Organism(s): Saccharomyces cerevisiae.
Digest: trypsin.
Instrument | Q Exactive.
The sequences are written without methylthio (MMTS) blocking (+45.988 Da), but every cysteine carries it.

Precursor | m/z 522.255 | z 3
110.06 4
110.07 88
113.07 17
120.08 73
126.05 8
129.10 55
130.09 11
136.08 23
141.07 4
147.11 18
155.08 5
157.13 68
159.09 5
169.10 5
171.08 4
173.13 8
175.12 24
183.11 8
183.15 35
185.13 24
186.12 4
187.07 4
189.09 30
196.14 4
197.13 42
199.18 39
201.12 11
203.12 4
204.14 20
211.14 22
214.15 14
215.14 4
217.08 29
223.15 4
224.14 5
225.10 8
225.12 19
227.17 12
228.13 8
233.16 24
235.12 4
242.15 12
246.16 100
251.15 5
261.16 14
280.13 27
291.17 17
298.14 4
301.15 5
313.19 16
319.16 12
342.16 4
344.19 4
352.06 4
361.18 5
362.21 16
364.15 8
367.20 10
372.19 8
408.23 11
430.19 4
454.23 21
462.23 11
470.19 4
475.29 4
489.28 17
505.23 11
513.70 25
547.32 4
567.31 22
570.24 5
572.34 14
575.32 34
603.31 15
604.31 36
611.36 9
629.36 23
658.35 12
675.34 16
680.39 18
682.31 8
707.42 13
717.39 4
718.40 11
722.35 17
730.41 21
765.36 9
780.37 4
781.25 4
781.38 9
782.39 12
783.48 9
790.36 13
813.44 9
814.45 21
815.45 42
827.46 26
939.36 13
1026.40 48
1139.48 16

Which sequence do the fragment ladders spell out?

The precursor's neutral mass is 1563.743 Da, given m/z 522.255 and charge 3+.

We read the y series from the C-terminus, starting from water plus a proton (19.018):
y1 175.12: +156.10 = R
y2 246.16: +71.04 = A
y3 361.18: +115.02 = D
y4 489.28: +128.10 = K
y5 604.31: +115.03 = D
y6 675.34: +71.03 = A
y7 790.36: +115.02 = D
y8 939.36: +149.00 = C(+45.99)
y9 1026.40: +87.04 = S
y10 1139.48: +113.08 = L/I
Whole peptide (MH+) minus the last y ion: 425.27 = a stretch of undetermined residues

Stepping through the b ions from the N-terminus, beginning from a proton (1.007):
b2 185.13: +184.12 = a gap that may be A + L/I (this step gives no order)
b3 313.19: +128.06 = Q

Between the cleavages of b 313.19 and y 1139.48, by the precursor mass: 113.09 = L/I

These steps get as far as {184.12}QLLSCDADKDAR, leaving the gaps open. L stands for leucine or isoleucine, which have the same mass.

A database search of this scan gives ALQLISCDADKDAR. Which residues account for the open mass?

184.12 = AL (calculated 184.121)
The whole peptide comes to 1563.739 Da, against 1563.743 measured.

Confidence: 99%
Fragment ions:
mz,ion
157.13,a2
175.12,y1
185.13,b2
246.16,y2
313.19,b3
352.06,int. SCD
361.18,y3
430.19,int. DADK
470.19,y8 2+
489.28,y4
513.70,y9 2+
570.24,y10 2+
604.31,y5
675.34,y6
682.31,y12-NH3 2+
790.36,y7
939.36,y8
1026.40,y9
1139.48,y10
Likely also present: KGEFIM[+15.9949]ITGPIGTGK, 3+, precursor 522.29. Ions: y1 147.11, b2 186.12, y2 204.14, y4 362.21, b4 462.23, y5 475.29, y6 572.34, b5 575.32, y7 629.36, b6 722.35, y8 730.41